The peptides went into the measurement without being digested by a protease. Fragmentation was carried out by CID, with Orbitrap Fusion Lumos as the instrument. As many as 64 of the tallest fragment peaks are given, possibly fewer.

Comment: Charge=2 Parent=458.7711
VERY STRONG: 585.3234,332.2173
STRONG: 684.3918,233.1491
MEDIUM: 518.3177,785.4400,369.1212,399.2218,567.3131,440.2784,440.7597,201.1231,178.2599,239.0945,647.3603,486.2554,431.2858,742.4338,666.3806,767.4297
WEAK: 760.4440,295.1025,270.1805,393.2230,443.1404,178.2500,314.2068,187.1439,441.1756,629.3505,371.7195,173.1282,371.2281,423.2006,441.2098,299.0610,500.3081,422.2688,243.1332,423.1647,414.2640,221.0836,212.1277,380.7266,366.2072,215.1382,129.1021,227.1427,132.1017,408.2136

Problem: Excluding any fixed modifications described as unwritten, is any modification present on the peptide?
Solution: No, none.

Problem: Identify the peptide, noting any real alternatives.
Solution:
1. GVIESVVTI	very high

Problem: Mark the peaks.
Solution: a2+ = 129.1021, y1+ = 132.1017, int VT-CO = 173.1282, int VT = 201.1231, y2-H2O+ = 215.1382, y2+ = 233.1491, int IE = 243.1332, b3+ = 270.1805, y3-H2O+ = 314.2068, y3+ = 332.2173, a4+ = 371.2281, b4+ = 399.2218, y4+ = 431.2858, b5+ = 486.2554, y5-H2O+ = 500.3081, y5+ = 518.3177, b6-H2O+ = 567.3131, b6+ = 585.3234, y6-H2O+ = 629.3505, y6+ = 647.3603, b7-H2O+ = 666.3806, b7+ = 684.3918, y7-H2O+ = 742.4338, y7+ = 760.4440, b8-H2O+ = 767.4297, b8+ = 785.4400